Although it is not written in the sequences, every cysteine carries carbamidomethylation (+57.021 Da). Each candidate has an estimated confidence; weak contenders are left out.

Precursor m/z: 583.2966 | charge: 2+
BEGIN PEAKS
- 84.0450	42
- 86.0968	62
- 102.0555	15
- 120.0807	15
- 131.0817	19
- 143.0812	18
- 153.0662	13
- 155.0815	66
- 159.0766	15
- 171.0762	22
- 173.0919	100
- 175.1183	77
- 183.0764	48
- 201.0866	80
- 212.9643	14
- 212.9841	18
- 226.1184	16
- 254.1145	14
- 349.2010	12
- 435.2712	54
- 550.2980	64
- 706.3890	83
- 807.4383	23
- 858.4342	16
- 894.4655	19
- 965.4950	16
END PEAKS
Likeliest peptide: EAASTGVDIFR
Conf.: 99%
Precursor error: +1.0 ppm
Explained intensity: 81%
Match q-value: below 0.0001
Observed mass: 1164.579 Da
Order taken from the database: E1-A2, G6-V7, I9-F10
Peak identities: 84.0450: imm E-18, 86.0968: imm L/I, 102.0555: a1, 120.0807: imm F, 131.0817: internal AS-28, 143.0812: internal AA, 159.0766: internal AS, 173.0919: a2, 175.1183: y1, 183.0764: b2-18, 201.0866: b2, 254.1145: b3-18, 435.2712: y3, 550.2980: y4, 706.3890: y6, 807.4383: y7, 894.4655: y8, 965.4950: y9

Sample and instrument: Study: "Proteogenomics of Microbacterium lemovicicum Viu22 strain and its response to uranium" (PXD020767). Sample origin: Microbacterium sp. LEw-1055. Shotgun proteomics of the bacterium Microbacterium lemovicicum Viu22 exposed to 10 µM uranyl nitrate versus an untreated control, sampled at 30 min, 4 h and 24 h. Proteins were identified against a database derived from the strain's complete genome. Recorded for this sample: strain: Viu22. The sample was digested using trypsin. The mass spectrometer used for acquisition was Q Exactive HF.